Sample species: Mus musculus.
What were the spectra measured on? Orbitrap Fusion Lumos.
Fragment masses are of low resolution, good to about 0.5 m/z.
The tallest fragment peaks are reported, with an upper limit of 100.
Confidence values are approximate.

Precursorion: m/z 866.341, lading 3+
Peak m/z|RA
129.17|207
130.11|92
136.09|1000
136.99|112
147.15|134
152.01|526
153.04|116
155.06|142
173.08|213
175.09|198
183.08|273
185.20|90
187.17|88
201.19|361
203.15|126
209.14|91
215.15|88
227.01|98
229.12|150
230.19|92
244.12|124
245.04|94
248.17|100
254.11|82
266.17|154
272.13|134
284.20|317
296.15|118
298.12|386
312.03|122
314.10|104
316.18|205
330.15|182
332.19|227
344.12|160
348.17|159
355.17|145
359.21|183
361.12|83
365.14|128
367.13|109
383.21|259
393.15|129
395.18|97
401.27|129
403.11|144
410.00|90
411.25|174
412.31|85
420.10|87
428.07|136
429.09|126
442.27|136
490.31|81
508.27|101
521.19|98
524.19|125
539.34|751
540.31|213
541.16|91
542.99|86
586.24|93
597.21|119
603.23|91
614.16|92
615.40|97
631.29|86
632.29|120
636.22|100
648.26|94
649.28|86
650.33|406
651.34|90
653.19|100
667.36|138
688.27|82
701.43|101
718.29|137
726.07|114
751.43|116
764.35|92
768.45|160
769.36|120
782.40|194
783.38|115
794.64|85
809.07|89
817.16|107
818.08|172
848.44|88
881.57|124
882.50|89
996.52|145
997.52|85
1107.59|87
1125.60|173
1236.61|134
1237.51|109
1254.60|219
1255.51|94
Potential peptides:
1. EADIDSSDES[Phospho]DVEEDVDQPSAHK - 98%
Modified residues: phosphorylation on S10
Formula: C100H154N27O52P
Calculated monoisotopic mass: 2595.9974 Da
Backbone bonds with an ion: 15 of 22
Protein: Cleavage and polyadenylation specificity factor subunit 2 (Cpsf2, O35218)
Protein positions: 414-436
Species: Mus musculus
Measured neutral mass: 2596.001 Da
Order not fixed by the main ion series: E1-A2, I4-S6, D8-V12
Peak identities: 129.17: y1-H2O+, 147.15: y1+, 183.08: b2-H2O+, 201.19: b2+, 266.17: y2-H2O+, 284.20: y2+, 298.12: b3-H2O+, 316.18: b3+, 355.17: y3+, 401.27: a4+, 411.25: b4-H2O+, 442.27: y4+, 539.34: y5+, 540.31: y5+ isotope, 631.29: b6+, 650.33: y6-NH3+ or y17-H2O+++, 667.36: y6+, 718.29: b7+, 782.40: y7+, 783.38: y7+ isotope, 881.57: y8+, 882.50: y8+ isotope, 996.52: y9+, 997.52: y9+ isotope, 1107.59: y10-H2O+, 1125.60: y10+, 1254.60: y11+, 1255.51: y11+ isotope